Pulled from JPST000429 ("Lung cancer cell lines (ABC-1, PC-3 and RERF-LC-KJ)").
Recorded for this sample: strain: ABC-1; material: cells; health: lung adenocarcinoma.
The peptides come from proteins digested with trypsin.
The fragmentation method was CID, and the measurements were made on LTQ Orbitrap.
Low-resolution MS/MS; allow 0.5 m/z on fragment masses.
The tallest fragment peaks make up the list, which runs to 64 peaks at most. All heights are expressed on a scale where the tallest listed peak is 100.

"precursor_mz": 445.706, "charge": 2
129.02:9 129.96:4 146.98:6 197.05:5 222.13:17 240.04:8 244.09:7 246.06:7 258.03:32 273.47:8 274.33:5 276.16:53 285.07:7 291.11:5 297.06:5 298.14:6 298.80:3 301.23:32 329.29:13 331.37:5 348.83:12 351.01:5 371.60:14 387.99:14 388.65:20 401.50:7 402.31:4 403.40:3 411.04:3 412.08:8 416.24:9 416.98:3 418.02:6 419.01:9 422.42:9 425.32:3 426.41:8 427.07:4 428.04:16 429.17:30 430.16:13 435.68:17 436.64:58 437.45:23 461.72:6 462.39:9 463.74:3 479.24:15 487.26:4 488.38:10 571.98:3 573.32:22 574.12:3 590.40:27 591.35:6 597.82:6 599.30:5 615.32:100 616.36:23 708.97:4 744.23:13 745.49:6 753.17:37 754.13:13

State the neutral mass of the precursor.
That works out to 889.397 Da: (m/z − 1.00728) × 2.

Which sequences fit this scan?
HYQGEEK (confidence 0.99)

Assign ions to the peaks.
129.02 is y1-H2O | 146.98 is y1 | 276.16 is y2 | 301.23 is b2 | 411.04 is b3-H2O | 412.08 is b3-NH3 | 429.17 is b3 | 436.64 is p-H2O 2+ | 462.39 is y4 | 573.32 is y5-NH3 | 590.40 is y5 | 591.35 is y5 isotope | 615.32 is b5 | 616.36 is b5 isotope | 744.23 is b6 | 753.17 is y6 | 754.13 is y6 isotope